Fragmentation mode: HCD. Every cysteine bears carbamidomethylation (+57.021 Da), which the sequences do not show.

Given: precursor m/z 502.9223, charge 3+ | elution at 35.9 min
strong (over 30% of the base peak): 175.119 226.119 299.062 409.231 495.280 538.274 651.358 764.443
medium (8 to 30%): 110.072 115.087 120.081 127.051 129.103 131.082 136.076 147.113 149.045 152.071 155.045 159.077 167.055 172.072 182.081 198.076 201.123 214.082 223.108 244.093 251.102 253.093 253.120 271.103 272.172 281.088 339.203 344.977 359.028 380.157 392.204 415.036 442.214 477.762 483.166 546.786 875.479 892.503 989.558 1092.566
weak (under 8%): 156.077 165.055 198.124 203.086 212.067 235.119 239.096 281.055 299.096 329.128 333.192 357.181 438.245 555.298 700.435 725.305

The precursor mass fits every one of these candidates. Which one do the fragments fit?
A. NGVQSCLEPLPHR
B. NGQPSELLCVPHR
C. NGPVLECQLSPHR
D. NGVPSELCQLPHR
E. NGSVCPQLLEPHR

E, NGSVCPQLLEPHR.

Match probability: 99%
Peaks accounted for:
y1 175.119
y3 409.231
y4 538.274
y5 651.358
y6 764.443
y7 892.503
y8 989.558
y8^2 495.280
b2 172.072
y3-17 392.204
y7-17 875.479
y7-17^2 438.245
b2-17 155.045
b7-18 725.305
int(PQ-28) 198.124
int(PQ) 226.119
int(PH) 235.119
int(PQL) 339.203
imm. H 110.072